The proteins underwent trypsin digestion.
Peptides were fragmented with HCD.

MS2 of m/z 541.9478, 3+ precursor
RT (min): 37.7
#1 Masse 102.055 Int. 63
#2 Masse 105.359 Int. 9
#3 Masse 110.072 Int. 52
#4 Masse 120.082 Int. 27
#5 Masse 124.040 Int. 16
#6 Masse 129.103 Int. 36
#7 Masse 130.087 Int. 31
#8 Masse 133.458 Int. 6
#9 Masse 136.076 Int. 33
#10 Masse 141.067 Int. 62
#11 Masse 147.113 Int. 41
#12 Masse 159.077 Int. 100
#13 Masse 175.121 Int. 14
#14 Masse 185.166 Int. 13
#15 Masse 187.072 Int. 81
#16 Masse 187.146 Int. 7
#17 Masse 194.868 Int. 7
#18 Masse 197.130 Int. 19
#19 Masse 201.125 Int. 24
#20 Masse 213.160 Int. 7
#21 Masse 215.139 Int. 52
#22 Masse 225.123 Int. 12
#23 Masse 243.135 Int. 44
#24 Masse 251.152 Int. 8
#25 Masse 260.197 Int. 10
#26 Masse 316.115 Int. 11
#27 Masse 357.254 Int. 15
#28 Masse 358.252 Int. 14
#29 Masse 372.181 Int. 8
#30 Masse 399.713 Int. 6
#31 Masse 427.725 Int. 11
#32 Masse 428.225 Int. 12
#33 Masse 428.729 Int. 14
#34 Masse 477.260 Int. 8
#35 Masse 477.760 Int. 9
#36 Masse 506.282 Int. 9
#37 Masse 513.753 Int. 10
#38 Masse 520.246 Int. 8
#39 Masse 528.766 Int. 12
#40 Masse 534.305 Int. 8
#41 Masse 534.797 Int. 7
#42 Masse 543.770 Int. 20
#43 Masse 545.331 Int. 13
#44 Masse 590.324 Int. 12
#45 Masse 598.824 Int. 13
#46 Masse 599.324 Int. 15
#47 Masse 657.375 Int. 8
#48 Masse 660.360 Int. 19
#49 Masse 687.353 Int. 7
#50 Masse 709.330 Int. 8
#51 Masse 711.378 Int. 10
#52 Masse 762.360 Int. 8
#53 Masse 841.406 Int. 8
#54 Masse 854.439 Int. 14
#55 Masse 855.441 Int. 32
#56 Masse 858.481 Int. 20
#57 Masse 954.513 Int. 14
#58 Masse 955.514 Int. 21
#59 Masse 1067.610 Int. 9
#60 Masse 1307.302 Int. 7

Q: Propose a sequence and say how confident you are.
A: GEELEIVGHN[+0.9840]STPLK
Certainty: 99%

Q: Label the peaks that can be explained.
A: 159.077 [a2], 187.072 [b2], 102.055 [E immonium], 110.072 [H immonium], 147.113 [y1], 129.103 [y1-H2O], 130.087 [y1-NH3], 660.360 [y6], 357.254 [y3], 854.439 [y8], 545.331 [y5], 428.225 [y8++ 13C], 316.115 [b3], 427.725 [y8++], 260.197 [y2], 477.760 [y9++ 13C], 477.260 [y9++]

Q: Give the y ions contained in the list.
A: y1, y2, y3, y5, y6, y8 and y9.

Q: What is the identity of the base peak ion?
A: m/z 159.077: a2, the first 2 residues (GE), charge 1+, minus CO.

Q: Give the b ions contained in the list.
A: b2 and b3.

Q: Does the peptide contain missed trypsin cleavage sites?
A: None.